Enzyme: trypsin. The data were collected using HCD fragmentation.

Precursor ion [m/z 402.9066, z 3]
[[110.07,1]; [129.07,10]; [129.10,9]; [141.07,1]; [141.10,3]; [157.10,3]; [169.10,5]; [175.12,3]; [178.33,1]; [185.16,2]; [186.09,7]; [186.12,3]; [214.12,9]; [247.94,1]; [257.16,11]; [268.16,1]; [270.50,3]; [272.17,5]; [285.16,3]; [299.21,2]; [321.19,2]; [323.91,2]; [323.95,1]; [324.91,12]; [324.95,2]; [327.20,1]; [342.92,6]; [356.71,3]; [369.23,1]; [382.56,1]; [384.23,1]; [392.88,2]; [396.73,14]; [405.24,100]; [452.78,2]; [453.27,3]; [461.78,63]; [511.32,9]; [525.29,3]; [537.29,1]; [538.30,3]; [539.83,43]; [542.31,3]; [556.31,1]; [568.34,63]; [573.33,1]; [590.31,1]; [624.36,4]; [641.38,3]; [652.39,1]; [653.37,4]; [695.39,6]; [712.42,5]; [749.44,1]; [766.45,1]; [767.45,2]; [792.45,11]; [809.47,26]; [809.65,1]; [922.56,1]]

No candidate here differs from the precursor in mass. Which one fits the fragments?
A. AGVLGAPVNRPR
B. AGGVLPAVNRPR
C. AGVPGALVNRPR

B, namely AGGVLPAVNRPR. Matched b and y ion counts: 10 for A, 17 for B and 8 for C.

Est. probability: 99%
Marked peaks:
- b2, 129.07
- GV-CO internal, 129.10
- PA-CO internal, 141.10
- GV internal, 157.10
- PA internal, 169.10
- y1, 175.12
- b3, 186.09
- VN-CO internal, 186.12
- VN internal, 214.12
- a4, 257.16
- PAV internal, 268.16
- y2, 272.17
- b4, 285.16
- y5^2, 321.19
- GGVL internal, 327.20
- y6^2, 356.71
- y7-NH3^2, 396.73
- y7^2, 405.24
- y8-NH3^2, 453.27
- y8^2, 461.78
- y9^2, 511.32
- y4-NH3, 525.29
- y10^2, 539.83
- y4, 542.31
- y11^2, 568.34
- y5-NH3, 624.36
- y5, 641.38
- y6-NH3, 695.39
- y6, 712.42
- y7-NH3, 792.45
- y7, 809.47
- y8, 922.56